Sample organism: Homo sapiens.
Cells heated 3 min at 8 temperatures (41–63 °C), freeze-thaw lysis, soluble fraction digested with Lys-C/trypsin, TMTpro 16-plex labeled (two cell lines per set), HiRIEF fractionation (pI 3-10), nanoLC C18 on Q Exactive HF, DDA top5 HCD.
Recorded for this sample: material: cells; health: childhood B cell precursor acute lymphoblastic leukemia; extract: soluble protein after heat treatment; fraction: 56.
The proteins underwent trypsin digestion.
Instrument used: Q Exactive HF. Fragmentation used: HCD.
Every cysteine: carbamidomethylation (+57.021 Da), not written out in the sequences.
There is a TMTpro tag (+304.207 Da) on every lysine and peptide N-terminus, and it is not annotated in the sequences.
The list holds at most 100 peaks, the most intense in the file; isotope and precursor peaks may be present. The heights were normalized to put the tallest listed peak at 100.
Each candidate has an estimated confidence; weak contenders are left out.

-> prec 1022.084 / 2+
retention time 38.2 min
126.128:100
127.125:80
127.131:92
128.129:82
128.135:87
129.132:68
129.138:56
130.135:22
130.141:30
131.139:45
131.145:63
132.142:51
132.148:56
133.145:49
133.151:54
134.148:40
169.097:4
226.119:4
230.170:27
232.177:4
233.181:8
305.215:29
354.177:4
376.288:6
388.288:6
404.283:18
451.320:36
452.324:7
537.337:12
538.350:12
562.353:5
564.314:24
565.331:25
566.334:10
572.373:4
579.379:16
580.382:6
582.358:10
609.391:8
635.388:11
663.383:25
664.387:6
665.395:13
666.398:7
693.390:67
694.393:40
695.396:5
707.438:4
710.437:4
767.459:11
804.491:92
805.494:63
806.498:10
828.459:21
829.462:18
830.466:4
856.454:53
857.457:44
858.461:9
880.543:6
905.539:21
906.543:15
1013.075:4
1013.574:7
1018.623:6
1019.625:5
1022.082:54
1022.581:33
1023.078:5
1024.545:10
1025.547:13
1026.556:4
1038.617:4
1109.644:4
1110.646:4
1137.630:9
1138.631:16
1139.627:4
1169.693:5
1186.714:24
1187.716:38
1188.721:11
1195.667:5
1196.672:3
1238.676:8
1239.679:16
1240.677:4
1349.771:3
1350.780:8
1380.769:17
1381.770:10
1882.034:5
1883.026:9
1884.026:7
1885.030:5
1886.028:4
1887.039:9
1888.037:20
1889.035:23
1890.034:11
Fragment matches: 451.320 y1, 538.350 y2, 609.391 y3, 710.437 y4, 767.459 y5, 880.543 y6, 1038.617 y8, 1109.644 y9, 1380.769 y12, 404.283 b1, 564.314 b2, 663.383 b3, 376.288 a1, 635.388 a3, 1013.075 p-H2O(2+), 1022.082 p(2+), 305.215 cleaved tag, 126.128 tag reporter, 127.125 tag reporter, 127.131 tag reporter, 128.129 tag reporter, 128.135 tag reporter, 129.132 tag reporter, 129.138 tag reporter, 130.135 tag reporter, 130.141 tag reporter, 131.139 tag reporter, 131.145 tag reporter, 132.142 tag reporter, 132.148 tag reporter, 133.145 tag reporter, 133.151 tag reporter, 134.148 tag reporter, 452.324 y1 13C, 664.387 b3 13C, 1013.574 p-H2O(2+) 13C, 1022.581 p(2+) 13C, 1023.078 p(2+) 13C2, 1110.646 y9 13C, 1381.770 y12 13C
Proposed sequence: VCVPSSASALGTASK
Probability: 0.90
Modified residues: only the fixed ones
Explained intensity: 59%
Bond coverage: 11 of 14
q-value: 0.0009
From protein: E3 ubiquitin-protein ligase CBL (CBL, P22681)
Position in protein: 507-521
Taxon: Homo sapiens
Measured neutral mass: 2042.153 Da
Residues the ladder does not order: P4-S6, S8-A9